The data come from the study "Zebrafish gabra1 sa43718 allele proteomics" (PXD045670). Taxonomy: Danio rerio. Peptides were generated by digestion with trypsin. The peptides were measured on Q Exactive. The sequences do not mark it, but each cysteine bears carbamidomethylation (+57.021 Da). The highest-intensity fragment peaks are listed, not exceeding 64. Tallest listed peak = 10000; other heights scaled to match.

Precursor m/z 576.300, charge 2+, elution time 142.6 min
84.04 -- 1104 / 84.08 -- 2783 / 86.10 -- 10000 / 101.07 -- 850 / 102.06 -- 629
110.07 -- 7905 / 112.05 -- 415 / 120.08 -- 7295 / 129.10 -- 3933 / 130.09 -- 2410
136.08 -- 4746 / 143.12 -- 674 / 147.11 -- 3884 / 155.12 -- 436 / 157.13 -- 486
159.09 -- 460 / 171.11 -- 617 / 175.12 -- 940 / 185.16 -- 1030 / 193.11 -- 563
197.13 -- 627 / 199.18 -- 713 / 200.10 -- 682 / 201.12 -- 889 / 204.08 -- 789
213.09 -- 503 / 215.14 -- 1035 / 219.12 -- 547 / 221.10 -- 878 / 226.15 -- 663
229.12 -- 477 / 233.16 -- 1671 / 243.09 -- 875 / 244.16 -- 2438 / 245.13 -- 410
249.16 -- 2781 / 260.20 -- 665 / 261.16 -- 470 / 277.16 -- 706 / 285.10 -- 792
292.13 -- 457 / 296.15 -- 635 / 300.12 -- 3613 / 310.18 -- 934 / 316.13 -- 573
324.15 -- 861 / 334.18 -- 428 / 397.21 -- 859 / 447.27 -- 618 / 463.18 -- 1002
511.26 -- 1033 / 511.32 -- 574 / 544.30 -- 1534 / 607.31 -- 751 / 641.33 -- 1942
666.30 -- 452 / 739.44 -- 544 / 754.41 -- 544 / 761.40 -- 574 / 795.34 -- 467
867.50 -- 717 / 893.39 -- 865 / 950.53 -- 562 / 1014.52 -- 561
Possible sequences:
  HM(+15.99)LLPFSYK (confident)
Explained intensity: 59%; Cleavages seen: 7 of 8; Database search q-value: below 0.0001; Source protein: Apolipoprotein Bb, tandem duplicate 1 isoform X1 (apobb.1, A0A8M2B7H0); Protein positions: 245-253; Neutral mass: 1150.585 Da; Order not shown by the fragments: P5-F6
Peak labels:
147.11  y1
310.18  y2
397.21  y3
641.33  y5
754.41  y6
867.50  y7
1014.52  y8
285.10  b2
511.26  b4
129.10  y1-H2O
130.09  y1-NH3
221.10  b2-CH4SO
447.27  b4-CH4SO
544.30  prec-CH4SO++
245.13  int(PF)
84.08  imm. K-NH3
86.10  imm. L/I
110.07  imm. H
120.08  imm. F
136.08  imm. Y